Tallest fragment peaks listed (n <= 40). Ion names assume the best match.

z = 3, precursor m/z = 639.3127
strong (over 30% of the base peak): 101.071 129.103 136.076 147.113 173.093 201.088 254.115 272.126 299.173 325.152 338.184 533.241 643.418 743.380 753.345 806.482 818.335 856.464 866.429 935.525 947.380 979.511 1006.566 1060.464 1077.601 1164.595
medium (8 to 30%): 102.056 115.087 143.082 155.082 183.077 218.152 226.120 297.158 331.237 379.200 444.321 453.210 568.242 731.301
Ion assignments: 338.184 y2; 453.210 y3; 568.242 y4; 731.301 y5; 818.335 y6; 947.380 y7; 1060.464 y8; 533.241 b5; 743.380 b7; 856.464 b8; 102.056 imm. E; 136.076 imm. Y
Possible peptides: {"GTMKDPIIIESYDDYR": "confident"}
Formula: C84H130N20O29S
Theoretical neutral mass: 1914.9033 Da
Error: +6.7 ppm
Explained intensity: 31%
Bonds covered: 9 of 15
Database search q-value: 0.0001
Protein match: Cytochrome c oxidase subunit 4, mitochondrial (COX4, P04037)
Protein's organism: Saccharomyces cerevisiae
Order taken from the database: G1-D5, P6-I7, Y15-R16
Probable co-eluting peptide: IGQLLSFQDEK/2 at m/z 639.34, with 147.113 y1; 299.173 b3; 753.345 y6; 866.429 y7; 979.511 y8; 1164.595 y10

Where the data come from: The sample was taken from Saccharomyces cerevisiae. Conditions of this sample: material: mitochondria; genotype: fmp40 deletion; method: Orbitrap Exploris 480, DDA positive mode. Proteins were proteolysed with trypsin. Fragment ions were generated by HCD.